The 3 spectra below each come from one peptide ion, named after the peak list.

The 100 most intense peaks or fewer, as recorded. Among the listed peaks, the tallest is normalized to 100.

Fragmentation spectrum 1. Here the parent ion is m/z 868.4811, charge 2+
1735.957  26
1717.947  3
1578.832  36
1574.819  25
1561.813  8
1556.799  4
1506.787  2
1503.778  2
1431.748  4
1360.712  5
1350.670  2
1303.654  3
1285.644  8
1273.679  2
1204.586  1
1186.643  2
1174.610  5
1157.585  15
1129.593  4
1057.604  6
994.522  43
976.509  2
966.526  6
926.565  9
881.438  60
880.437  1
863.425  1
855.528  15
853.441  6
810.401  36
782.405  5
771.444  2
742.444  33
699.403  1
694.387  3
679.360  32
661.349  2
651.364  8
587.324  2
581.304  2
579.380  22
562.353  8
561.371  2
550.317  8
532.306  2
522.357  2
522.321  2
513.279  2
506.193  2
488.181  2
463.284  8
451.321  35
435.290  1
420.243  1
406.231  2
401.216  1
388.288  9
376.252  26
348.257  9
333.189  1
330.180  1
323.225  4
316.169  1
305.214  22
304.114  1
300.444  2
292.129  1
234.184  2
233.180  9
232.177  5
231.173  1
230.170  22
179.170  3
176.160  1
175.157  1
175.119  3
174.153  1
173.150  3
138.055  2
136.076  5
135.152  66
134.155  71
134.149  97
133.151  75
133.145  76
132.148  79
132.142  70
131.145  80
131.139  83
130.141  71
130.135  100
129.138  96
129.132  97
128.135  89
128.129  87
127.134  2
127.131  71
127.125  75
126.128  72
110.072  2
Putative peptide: (tmtpro)-ASSEMALYQK(tmtpro) (confident, 99%)
Monoisotopic mass: 1734.9472 Da | Precursor mass error: +0.3 ppm | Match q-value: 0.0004
What each peak is: {"126.128": "reporter ion", "127.125": "reporter ion", "127.131": "reporter ion", "127.134": "reporter ion", "128.129": "reporter ion", "128.135": "reporter ion", "129.132": "reporter ion", "129.138": "reporter ion", "130.135": "reporter ion", "130.141": "reporter ion", "131.139": "reporter ion", "131.145": "reporter ion", "132.142": "reporter ion", "132.148": "reporter ion", "133.145": "reporter ion", "133.151": "reporter ion", "134.149": "reporter ion", "134.155": "reporter ion", "135.152": "reporter ion", "136.076": "immonium Y", "292.129": "int. YQ", "304.114": "int. SSE", "305.214": "tag ion", "316.169": "int. MAL", "348.257": "a1", "376.252": "b1", "435.290": "a2", "451.321": "y1", "463.284": "b2", "522.321": "a3", "532.306": "b3-H2O", "550.317": "b3", "561.371": "y2-H2O", "562.353": "y2-NH3", "579.380": "y2", "651.364": "a4", "661.349": "b4-H2O", "679.360": "b4", "742.444": "y3", "782.405": "a5", "810.401": "b5", "853.441": "a6", "855.528": "y4", "863.425": "b6-H2O", "881.438": "b6", "926.565": "y5", "966.526": "a7", "976.509": "b7-H2O", "994.522": "b7", "1057.604": "y6", "1129.593": "a8", "1157.585": "b8", "1186.643": "y7", "1273.679": "y8", "1285.644": "b9", "1360.712": "y9", "1735.957": "precursor"}

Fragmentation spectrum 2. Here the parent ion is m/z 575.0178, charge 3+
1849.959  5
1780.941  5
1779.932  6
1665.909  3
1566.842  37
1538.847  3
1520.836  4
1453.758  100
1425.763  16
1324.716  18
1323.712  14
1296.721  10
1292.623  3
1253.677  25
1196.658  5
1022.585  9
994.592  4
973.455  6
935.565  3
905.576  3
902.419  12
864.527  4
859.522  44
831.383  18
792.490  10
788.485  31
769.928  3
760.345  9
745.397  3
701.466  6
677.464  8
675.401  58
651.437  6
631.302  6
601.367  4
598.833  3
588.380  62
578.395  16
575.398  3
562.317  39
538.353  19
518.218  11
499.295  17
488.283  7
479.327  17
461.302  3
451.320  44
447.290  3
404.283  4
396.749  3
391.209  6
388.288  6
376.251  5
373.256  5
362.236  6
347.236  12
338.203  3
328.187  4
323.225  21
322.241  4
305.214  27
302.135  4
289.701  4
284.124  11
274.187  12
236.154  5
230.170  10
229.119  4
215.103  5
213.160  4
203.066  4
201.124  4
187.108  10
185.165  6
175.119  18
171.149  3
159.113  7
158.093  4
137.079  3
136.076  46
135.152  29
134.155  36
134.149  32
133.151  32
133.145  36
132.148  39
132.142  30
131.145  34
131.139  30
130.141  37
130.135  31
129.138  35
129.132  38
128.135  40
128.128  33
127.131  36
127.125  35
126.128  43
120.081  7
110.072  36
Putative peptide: (tmtpro)-AADLLAYIHK(tmtpro) (confident, 99%)
Monoisotopic mass: 1722.0325 Da | Precursor mass error: -0.6 ppm | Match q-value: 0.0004
What each peak is: {"110.072": "immonium H", "126.128": "reporter ion", "127.125": "reporter ion", "127.131": "reporter ion", "128.128": "reporter ion", "128.135": "reporter ion", "129.132": "reporter ion", "129.138": "reporter ion", "130.135": "reporter ion", "130.141": "reporter ion", "131.139": "reporter ion", "131.145": "reporter ion", "132.142": "reporter ion", "132.148": "reporter ion", "133.145": "reporter ion", "133.151": "reporter ion", "134.149": "reporter ion", "134.155": "reporter ion", "135.152": "reporter ion", "136.076": "immonium Y", "137.079": "immonium Y iso1", "305.214": "tag ion", "376.251": "b1", "447.290": "b2", "451.320": "y1", "562.317": "b3", "588.380": "y2", "675.401": "b4", "701.466": "y3", "788.485": "b5", "859.522": "b6", "864.527": "y4", "935.565": "y5", "994.592": "a7", "1022.585": "b7"}

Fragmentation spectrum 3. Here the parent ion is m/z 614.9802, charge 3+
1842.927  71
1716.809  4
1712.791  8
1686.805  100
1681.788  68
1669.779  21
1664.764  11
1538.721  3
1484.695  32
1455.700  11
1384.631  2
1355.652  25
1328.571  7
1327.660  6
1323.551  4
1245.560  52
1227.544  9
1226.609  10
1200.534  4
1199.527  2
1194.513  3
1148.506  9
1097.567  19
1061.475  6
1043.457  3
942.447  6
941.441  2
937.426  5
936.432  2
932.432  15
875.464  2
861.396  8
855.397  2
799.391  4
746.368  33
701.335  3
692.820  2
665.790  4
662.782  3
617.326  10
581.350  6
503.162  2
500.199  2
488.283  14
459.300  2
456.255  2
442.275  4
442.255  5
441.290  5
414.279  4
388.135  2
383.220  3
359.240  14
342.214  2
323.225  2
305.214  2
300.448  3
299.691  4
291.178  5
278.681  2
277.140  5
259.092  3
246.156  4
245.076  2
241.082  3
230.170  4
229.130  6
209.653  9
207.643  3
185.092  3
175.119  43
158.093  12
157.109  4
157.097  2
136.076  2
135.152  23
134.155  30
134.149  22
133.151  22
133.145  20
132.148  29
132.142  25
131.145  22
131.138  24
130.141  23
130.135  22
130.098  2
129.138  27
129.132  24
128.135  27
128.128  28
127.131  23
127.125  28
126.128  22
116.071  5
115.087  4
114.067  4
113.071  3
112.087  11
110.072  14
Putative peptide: (tmtpro)-HRPSEADEEELAR (confident, 99%)
Monoisotopic mass: 1841.9192 Da | Precursor mass error: -0.3 ppm | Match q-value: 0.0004
What each peak is: {"110.072": "immonium H", "112.087": "immonium R-NH3", "126.128": "reporter ion", "127.125": "reporter ion", "127.131": "reporter ion", "128.128": "reporter ion", "128.135": "reporter ion", "129.132": "reporter ion", "129.138": "reporter ion", "130.135": "reporter ion", "130.141": "reporter ion", "131.138": "reporter ion", "131.145": "reporter ion", "132.142": "reporter ion", "132.148": "reporter ion", "133.145": "reporter ion", "133.151": "reporter ion", "134.149": "reporter ion", "134.155": "reporter ion", "135.152": "reporter ion", "157.097": "int. PS-CO", "157.109": "y1-H2O", "158.093": "y1-NH3", "175.119": "y1", "185.092": "int. PS", "229.130": "y2-NH3", "241.082": "int. EE-H2O", "245.076": "int. DE", "246.156": "y2", "259.092": "int. EE", "291.178": "b2-NH3^2+", "299.691": "b2^2+", "305.214": "tag ion", "342.214": "y3-NH3", "359.240": "y3", "383.220": "b4-NH3^2+", "388.135": "int. EEE", "414.279": "a1", "442.275": "b1", "456.255": "b5^2+", "488.283": "y4", "500.199": "int. PSEAD", "503.162": "int. DEEE", "581.350": "b2-NH3", "617.326": "y5", "692.820": "y12-NH3^2+", "701.335": "y12^2+", "746.368": "y6", "799.391": "b11^2+", "861.396": "y7", "932.432": "y8", "1043.457": "y9-H2O", "1061.475": "y9", "1097.567": "b7", "1148.506": "y10", "1226.609": "b8", "1227.544": "y11-H2O", "1245.560": "y11", "1327.660": "a9", "1355.652": "b9", "1384.631": "y12-NH3", "1484.695": "b10", "1842.927": "precursor"}

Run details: Sample origin: Homo sapiens. enzyme=trypsin. Spectra were acquired on Q Exactive HF-X. Peaks come from MaxQuant's processed lists, in which most multiply charged fragments are given as 1+.